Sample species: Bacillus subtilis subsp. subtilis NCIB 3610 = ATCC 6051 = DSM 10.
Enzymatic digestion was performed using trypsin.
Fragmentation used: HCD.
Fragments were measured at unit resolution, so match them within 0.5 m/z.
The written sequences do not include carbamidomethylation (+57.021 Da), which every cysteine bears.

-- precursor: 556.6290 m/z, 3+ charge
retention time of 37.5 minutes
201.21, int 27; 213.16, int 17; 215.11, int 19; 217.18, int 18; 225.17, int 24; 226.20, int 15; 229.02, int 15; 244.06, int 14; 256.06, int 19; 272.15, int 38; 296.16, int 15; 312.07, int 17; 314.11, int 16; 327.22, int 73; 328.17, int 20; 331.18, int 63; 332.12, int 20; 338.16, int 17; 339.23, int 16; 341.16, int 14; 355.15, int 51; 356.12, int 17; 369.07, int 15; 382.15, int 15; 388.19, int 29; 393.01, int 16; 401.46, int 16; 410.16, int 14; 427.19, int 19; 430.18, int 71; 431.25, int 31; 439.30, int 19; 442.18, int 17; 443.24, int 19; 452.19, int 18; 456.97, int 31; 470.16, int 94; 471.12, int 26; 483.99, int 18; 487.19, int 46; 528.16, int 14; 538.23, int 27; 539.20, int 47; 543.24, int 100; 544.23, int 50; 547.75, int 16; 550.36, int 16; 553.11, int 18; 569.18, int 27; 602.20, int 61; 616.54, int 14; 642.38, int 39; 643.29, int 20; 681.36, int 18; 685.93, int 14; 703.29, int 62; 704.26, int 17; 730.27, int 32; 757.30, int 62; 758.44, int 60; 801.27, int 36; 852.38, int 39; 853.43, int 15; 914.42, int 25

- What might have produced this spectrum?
  TVHTELGNITDVVNR
Certainty: almost certain

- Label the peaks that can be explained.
  388.19 [y3] | 487.19 [y4] | 244.06 [y4^2] | 602.20 [y5] | 703.29 [y6] | 201.21 [b2] | 338.16 [b3] | 439.30 [b4] | 341.16 [b6^2] | 852.38 [b8] | 427.19 [b8^2] | 681.36 [b6 or b13-18^2] | 704.26 [y6+i] | 853.43 [b8+i]

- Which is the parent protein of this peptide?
  DNA mismatch repair protein MutL (mutL, P49850), residues 162 to 176.

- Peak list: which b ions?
  b2, b3, b4, b6 and b8.

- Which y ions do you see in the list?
  y3, y4, y5 and y6.

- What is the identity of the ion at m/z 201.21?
  The m/z 201.21 peak is b2, meaning the first 2 residues (TV), charge 1+.